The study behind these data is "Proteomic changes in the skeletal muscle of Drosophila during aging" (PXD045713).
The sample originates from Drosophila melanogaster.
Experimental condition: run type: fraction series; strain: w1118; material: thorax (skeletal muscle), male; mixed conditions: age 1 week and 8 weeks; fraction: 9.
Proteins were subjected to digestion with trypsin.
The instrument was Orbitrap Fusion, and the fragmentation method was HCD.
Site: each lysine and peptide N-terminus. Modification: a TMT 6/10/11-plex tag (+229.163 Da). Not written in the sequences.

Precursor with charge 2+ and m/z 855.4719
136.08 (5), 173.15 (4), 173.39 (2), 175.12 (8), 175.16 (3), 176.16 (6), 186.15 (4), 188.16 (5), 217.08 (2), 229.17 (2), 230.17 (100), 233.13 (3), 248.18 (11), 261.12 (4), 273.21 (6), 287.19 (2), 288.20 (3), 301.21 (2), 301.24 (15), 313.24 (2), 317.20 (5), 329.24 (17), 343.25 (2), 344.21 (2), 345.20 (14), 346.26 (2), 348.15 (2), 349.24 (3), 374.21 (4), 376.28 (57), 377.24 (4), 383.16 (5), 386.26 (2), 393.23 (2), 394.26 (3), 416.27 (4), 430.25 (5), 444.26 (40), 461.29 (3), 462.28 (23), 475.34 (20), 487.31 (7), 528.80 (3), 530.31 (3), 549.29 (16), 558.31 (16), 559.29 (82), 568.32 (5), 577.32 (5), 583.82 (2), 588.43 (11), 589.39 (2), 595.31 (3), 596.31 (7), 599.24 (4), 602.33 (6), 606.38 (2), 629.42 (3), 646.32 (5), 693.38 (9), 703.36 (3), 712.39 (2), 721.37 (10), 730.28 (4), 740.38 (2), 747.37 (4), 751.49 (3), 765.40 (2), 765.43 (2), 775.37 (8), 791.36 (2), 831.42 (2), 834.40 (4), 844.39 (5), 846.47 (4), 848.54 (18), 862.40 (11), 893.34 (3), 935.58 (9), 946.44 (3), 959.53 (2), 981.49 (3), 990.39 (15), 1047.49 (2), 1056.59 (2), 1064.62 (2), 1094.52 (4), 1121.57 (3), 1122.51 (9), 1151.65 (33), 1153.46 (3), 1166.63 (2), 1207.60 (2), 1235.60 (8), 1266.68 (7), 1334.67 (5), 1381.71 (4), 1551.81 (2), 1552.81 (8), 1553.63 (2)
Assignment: VDDSESPYLVK (secure)
Mods: only the fixed ones
Elemental formula: C71[13C]8H126N14[15N]2O25
Measured neutral mass: 1708.929 Da
Stretches of unproven order: none
Peak identities:
mz,ion
230.17,cleaved tag
559.29,b3
376.28,y1
444.26,b2
1151.65,y8
475.34,y2
848.54,y5
329.24,b1
301.24,a1
588.43,y3
862.40,b6
1122.51,b8
935.58,y6
1235.60,b9
775.37,b5
1266.68,y9
136.08,Y immonium
844.39,b6-H2O
646.32,b4
1334.67,b10
374.21,internal PYL
261.12,internal PY
747.37,a5
846.47,p-H2O++
834.40,a6
1381.71,y10
416.27,a2
1094.52,a8
233.13,internal PY-CO
751.49,y4
348.15,internal SPY
1207.60,a9
1064.62,y7
217.08,internal SE
Apparently also in the isolation window: VGTDYIQDVDK (2+, m/z 855.97): b2 386.26, b3 487.31, b4 602.33, b5 765.40, b8 1121.57